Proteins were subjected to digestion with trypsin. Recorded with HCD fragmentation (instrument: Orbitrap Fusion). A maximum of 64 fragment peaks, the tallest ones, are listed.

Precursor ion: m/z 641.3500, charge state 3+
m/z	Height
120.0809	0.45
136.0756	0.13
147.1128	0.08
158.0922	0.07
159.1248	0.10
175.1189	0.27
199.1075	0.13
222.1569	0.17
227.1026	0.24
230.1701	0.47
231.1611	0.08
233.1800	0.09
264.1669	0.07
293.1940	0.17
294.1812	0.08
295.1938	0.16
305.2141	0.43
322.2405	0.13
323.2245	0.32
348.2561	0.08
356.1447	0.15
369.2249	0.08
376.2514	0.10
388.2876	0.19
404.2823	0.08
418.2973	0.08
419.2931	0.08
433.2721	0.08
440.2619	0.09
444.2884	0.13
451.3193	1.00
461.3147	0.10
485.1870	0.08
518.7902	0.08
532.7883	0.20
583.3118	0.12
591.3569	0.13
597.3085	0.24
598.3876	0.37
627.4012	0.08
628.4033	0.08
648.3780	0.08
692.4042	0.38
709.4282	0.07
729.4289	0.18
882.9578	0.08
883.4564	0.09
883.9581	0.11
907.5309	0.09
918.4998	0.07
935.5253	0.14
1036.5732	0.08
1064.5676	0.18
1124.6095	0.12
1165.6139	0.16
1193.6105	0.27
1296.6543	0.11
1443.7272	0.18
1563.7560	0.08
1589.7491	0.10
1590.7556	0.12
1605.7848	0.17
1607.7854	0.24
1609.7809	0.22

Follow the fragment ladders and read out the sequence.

The 3+ precursor ion, m/z 641.3500, has neutral mass 1921.028 Da.

For the y series, read from the C-terminus and start from water plus a proton (19.018):
y1 451.3193: +432.3015 = K(+304.21)
y2 598.3876: +147.0683 = F
y3 729.4289: +131.0413 = M
Gap from the last y ion to MH+: 1192.61 = a gap of unknown composition

The b ions, taken from the N-terminus, build up from a proton (1.007):
b1 461.3147: +460.3074 = R with the terminal +304.21
b3 709.4282: +248.1135 = maybe F + T; order not shown
b5 935.5253: +226.0971 = maybe E + P; order not shown
b6 1064.5676: +129.0423 = E
b7 1193.6105: +129.0429 = E
MH+ - H2O - last b ion: 710.41 = a gap of unknown composition

Reading, N- to C-terminus: [+304.2071]-R[248.1135 Da][226.0971 Da]EEMFK[+304.2071] (unresolved stretches are given as masses).

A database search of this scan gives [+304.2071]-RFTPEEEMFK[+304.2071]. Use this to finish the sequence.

The gap of 248.1135 is FT, calculated 248.116.
The gap of 226.0971 is PE, calculated 226.095.
Its calculated mass is 1921.026 Da, and the precursor gives 1921.028.

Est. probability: 0.99
Peak annotations: 120.0809 [F immonium] | 231.1611 [b1++] | 305.2141 [whole tag] | 356.1447 [internal PEE] | 451.3193 [y1] | 461.3147 [b1] | 485.1870 [internal PEEE] | 532.7883 [b6++] | 591.3569 [b2-NH3] | 597.3085 [b7++] | 598.3876 [y2] | 692.4042 [b3-NH3] | 709.4282 [b3] | 729.4289 [y3] | 907.5309 [a5] | 918.4998 [b5-NH3] | 935.5253 [b5] | 1036.5732 [a6] | 1064.5676 [b6] | 1165.6139 [a7] | 1193.6105 [b7] | 1296.6543 [y8-H2O]